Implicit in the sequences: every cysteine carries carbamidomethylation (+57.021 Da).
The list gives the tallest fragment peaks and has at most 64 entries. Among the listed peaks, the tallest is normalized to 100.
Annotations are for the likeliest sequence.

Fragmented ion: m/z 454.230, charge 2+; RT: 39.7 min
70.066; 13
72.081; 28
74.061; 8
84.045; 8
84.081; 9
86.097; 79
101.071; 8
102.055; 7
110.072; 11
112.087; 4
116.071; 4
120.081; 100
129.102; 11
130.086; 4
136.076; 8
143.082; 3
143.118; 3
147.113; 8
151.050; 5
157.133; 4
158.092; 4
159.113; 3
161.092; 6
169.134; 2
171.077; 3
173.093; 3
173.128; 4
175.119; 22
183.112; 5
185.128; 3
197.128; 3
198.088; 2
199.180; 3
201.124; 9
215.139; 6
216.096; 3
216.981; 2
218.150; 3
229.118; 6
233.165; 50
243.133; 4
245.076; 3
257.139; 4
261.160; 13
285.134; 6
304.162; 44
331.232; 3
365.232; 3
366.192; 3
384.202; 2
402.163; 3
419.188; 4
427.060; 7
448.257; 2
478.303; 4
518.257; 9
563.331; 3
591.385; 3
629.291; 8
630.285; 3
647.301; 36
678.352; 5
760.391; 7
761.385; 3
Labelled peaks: 175.119: y1, 304.162: y2, 419.188: y3, 518.257: y4, 647.301: y5, 760.391: y6, 261.160: b2, 158.092: y1-NH3, 402.163: y3-NH3, 629.291: y5-H2O, 233.165: a2, 201.124: internal-EV-CO, 215.139: internal-LE-CO, 229.118: internal-EV, 243.133: internal-LE, 245.076: internal-DE, 72.081: Imm-V, 84.045: Imm-E-H2O, 86.097: Imm-L/I, 102.055: Imm-E, 112.087: Imm-R-NH3, 120.081: Imm-F
Possible peptides:
* FLEVDER | confident
Elemental formula: C40H62N10O14
Theoretical neutral mass: 906.4447 Da
Share of listed intensity explained: 70%
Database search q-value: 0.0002
Precursor neutral mass: 906.445 Da
Stretches of unproven order: none

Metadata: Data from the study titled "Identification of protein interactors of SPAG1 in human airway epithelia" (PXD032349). This one is from Homo sapiens. Digestion enzyme: trypsin. Precursors were fragmented using HCD; instrument: Q Exactive HF.